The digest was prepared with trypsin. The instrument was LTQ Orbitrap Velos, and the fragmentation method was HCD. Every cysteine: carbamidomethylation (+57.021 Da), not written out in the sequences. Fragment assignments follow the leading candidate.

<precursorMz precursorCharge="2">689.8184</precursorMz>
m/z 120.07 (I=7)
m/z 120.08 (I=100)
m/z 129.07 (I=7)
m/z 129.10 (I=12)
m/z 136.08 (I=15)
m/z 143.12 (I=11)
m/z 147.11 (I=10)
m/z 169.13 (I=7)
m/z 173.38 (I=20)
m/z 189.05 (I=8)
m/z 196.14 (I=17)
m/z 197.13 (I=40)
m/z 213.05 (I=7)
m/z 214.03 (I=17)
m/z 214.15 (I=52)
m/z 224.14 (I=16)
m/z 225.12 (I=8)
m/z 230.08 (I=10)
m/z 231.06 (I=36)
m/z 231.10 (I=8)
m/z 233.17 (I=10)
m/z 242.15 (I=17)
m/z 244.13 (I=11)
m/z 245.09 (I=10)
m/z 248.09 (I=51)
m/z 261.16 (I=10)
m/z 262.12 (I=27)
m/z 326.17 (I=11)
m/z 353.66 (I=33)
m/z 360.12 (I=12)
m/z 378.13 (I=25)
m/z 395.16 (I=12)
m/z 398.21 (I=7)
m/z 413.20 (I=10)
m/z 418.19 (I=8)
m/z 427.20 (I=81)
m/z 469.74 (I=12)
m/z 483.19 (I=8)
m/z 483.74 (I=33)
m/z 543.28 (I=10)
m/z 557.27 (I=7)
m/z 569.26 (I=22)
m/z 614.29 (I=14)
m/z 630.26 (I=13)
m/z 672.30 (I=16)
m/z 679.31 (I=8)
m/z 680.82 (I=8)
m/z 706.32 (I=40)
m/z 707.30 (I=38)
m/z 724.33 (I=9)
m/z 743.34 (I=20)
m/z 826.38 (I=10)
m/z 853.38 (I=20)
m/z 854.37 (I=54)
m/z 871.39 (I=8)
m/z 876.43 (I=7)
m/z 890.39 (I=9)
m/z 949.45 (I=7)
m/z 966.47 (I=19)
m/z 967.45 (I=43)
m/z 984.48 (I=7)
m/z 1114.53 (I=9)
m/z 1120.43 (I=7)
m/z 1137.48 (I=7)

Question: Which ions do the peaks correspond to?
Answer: {"248.09": "y2 +ND", "395.16": "y3 +F", "1137.48": "y9", "569.26": "y9^2", "242.15": "b2 +QL", "724.33": "b6", "871.39": "b7 +F", "984.48": "b8 +L", "230.08": "y2-H2O", "231.06": "y2-NH3", "378.13": "y3-NH3", "224.14": "b2-H2O", "225.12": "b2-NH3", "326.17": "b3-NH3", "706.32": "b6-H2O", "707.30": "b6-NH3", "353.66": "b6-H2O^2", "853.38": "b7-H2O", "854.37": "b7-NH3", "427.20": "b7-H2O^2", "966.47": "b8-H2O", "967.45": "b8-NH3", "483.74": "b8-H2O^2", "1114.53": "b9-NH3", "557.27": "b9-H2O^2", "614.29": "b10-H2O^2", "214.15": "a2", "680.82": "prec-H2O^2", "231.10": "internal TE", "233.17": "internal FL-CO", "261.16": "internal FL", "262.12": "internal FN", "483.19": "internal TEDH", "120.08": "imm F"}

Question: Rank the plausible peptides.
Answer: QLTEDHFLFND
Confidence: 99%
Runners-up: nothing close

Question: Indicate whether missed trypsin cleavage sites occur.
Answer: Count: 0.

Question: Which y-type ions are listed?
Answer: y2, y3 and y9.

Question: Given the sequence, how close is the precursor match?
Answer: The calculated m/z comes out at 689.8173, for an error of +1.6 ppm.